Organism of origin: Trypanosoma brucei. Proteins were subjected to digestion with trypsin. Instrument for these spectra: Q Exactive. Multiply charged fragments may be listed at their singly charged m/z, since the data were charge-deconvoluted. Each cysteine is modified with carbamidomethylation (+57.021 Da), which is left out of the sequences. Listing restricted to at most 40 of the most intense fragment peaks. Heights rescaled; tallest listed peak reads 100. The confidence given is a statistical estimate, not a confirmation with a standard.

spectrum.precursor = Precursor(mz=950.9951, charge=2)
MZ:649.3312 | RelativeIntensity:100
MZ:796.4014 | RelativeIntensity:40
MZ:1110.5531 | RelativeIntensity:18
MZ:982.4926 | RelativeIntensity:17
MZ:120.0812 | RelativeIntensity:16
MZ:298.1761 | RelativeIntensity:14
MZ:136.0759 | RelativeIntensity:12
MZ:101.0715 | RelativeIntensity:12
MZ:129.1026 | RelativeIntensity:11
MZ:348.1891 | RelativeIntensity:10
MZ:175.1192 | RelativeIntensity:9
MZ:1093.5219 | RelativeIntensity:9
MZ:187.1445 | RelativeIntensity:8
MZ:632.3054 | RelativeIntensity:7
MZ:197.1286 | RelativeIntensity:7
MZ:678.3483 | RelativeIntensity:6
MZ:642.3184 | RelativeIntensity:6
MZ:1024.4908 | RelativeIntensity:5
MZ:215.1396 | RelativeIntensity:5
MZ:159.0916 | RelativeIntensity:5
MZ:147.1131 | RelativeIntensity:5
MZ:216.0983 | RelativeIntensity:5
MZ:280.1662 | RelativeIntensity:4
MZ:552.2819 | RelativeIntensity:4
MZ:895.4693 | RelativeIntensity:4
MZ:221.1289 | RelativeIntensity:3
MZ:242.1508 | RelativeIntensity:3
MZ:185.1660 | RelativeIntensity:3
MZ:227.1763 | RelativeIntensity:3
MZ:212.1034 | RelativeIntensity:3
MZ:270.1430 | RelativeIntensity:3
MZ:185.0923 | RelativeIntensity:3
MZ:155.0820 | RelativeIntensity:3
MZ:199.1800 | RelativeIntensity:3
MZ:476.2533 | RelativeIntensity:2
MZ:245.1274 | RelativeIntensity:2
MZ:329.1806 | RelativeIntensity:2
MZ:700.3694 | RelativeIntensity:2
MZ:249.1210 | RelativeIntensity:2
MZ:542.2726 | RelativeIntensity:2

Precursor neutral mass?
The expression (m/z − 1.00728) × 2 evaluates to 1899.976 Da.

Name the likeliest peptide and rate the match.
ITTFSQLQSVFPGFNSK
ID confidence: 0.99
Runners-up: none

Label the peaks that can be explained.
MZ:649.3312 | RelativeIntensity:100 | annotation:y6
MZ:796.4014 | RelativeIntensity:40 | annotation:y7
MZ:1110.5531 | RelativeIntensity:18 | annotation:y10
MZ:982.4926 | RelativeIntensity:17 | annotation:y9
MZ:120.0812 | RelativeIntensity:16 | annotation:imm. F
MZ:298.1761 | RelativeIntensity:14 | annotation:b3-H2O
MZ:136.0759 | RelativeIntensity:12 | annotation:?
MZ:101.0715 | RelativeIntensity:12 | annotation:imm. Q
MZ:129.1026 | RelativeIntensity:11 | annotation:y1-H2O
MZ:348.1891 | RelativeIntensity:10 | annotation:y3
MZ:175.1192 | RelativeIntensity:9 | annotation:?
MZ:1093.5219 | RelativeIntensity:9 | annotation:?
MZ:187.1445 | RelativeIntensity:8 | annotation:a2
MZ:632.3054 | RelativeIntensity:7 | annotation:y6-NH3
MZ:197.1286 | RelativeIntensity:7 | annotation:b2-H2O
MZ:678.3483 | RelativeIntensity:6 | annotation:b6
MZ:642.3184 | RelativeIntensity:6 | annotation:?
MZ:1024.4908 | RelativeIntensity:5 | annotation:?
MZ:215.1396 | RelativeIntensity:5 | annotation:b2
MZ:159.0916 | RelativeIntensity:5 | annotation:?
MZ:147.1131 | RelativeIntensity:5 | annotation:y1
MZ:216.0983 | RelativeIntensity:5 | annotation:SQ internal
MZ:280.1662 | RelativeIntensity:4 | annotation:?
MZ:552.2819 | RelativeIntensity:4 | annotation:y5
MZ:895.4693 | RelativeIntensity:4 | annotation:y8
MZ:221.1289 | RelativeIntensity:3 | annotation:?
MZ:242.1508 | RelativeIntensity:3 | annotation:QL internal
MZ:185.1660 | RelativeIntensity:3 | annotation:?
MZ:227.1763 | RelativeIntensity:3 | annotation:?
MZ:212.1034 | RelativeIntensity:3 | annotation:?
MZ:270.1430 | RelativeIntensity:3 | annotation:?
MZ:185.0923 | RelativeIntensity:3 | annotation:?
MZ:155.0820 | RelativeIntensity:3 | annotation:PG internal
MZ:199.1800 | RelativeIntensity:3 | annotation:?
MZ:476.2533 | RelativeIntensity:2 | annotation:FSQL internal
MZ:245.1274 | RelativeIntensity:2 | annotation:FP internal
MZ:329.1806 | RelativeIntensity:2 | annotation:SQL internal
MZ:700.3694 | RelativeIntensity:2 | annotation:?
MZ:249.1210 | RelativeIntensity:2 | annotation:?
MZ:542.2726 | RelativeIntensity:2 | annotation:?